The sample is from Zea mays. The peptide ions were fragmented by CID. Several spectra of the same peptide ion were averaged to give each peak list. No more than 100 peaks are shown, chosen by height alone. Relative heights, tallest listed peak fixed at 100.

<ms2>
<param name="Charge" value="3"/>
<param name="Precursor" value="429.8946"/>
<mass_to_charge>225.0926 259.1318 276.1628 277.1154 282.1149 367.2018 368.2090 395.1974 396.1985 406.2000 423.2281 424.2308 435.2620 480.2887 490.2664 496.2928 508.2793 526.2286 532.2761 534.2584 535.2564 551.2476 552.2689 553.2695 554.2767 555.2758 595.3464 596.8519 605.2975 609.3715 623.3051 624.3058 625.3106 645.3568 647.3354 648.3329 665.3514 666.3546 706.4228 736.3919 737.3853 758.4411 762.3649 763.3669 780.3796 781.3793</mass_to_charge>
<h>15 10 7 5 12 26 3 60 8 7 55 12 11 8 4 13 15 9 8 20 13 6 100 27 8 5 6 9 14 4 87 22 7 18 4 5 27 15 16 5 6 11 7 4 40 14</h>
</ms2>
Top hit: HSGIIDIEFTR
Conf.: almost certain
Next best: none
Modifications: none
Molecular formula: C57H90N16O18
Intensity explained: 83%
Residues the ladder does not order: H1-S2, T10-R11
Explained peaks: 276.1628 y2, 423.2281 y3, 552.2689 y4, 665.3514 y5, 780.3796 y6, 225.0926 b2, 282.1149 b3, 395.1974 b4, 508.2793 b5, 623.3051 b6, 736.3919 b7, 406.2000 y3-17, 534.2584 y4-18, 647.3354 y5-18, 762.3649 y6-18, 490.2664 b5-18, 605.2975 b6-18, 367.2018 a4, 480.2887 a5, 277.1154 internal-EF, 368.2090 a4 isotope, 396.1985 b4 isotope, 424.2308 y3 isotope, 535.2564 y4-18 isotope, 553.2695 y4 isotope, 554.2767 y4 2nd isotope, 555.2758 y4 3rd isotope, 624.3058 b6 isotope, 625.3106 b6 2nd isotope, 666.3546 y5 isotope, 763.3669 y6-18 isotope, 781.3793 y6 isotope